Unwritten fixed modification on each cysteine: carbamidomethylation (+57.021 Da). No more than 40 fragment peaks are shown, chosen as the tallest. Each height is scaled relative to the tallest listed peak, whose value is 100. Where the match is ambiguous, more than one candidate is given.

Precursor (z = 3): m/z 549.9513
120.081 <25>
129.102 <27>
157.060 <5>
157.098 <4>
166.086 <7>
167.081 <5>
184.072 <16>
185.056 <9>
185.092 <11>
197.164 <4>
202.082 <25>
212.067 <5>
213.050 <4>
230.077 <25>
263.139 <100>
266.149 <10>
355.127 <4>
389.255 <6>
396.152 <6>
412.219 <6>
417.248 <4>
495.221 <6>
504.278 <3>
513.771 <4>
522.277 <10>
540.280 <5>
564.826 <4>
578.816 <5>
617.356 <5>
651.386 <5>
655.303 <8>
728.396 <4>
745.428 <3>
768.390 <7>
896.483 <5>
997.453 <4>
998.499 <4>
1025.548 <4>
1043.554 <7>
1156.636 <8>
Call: NDPSVQQDIKFLPF (0.90)
Precursor error: +1.0 ppm; Bond coverage: 5 of 13; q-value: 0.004; From protein: Endoplasmic reticulum chaperone BiP (HSPA5, P11021); Residues: 104-117; Species: Homo sapiens; Stretches of unproven order: N1-D2, P3-Q6, Q7-I9, K10-L12
Assignments: 120.081 -> imm(F) | 157.098 -> internal-PS-CO | 166.086 -> y1 | 167.081 -> internal-PS-H2O | 185.092 -> internal-PS | 202.082 -> a2 | 212.067 -> b2-H2O | 213.050 -> b2-NH3 | 230.077 -> b2 | 263.139 -> y2 | 389.255 -> internal-IKF | 396.152 -> b4-H2O | 412.219 -> internal-PSVQ | 495.221 -> b5-H2O | 504.278 -> y8++ | 540.280 -> internal-PSVQQ | 651.386 -> y5 | 655.303 -> internal-PSVQQD | 997.453 -> b9

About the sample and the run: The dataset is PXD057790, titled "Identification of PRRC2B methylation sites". This one is from Homo sapiens. Anti-HA immunoprecipitation from HEK 293T cells; S-trap digestion with chymotrypsin, reduction and alkylation, Oasis HLB cleanup; nanoAcquity nanoLC on Q Exactive Plus, DDA Top10; Proteome Discoverer search for arginine methylation. Experimental condition: strain: HEK 293T; extract: chymotrypsin digest. Proteins were proteolysed with chymotrypsin. The peptide ions were fragmented by HCD.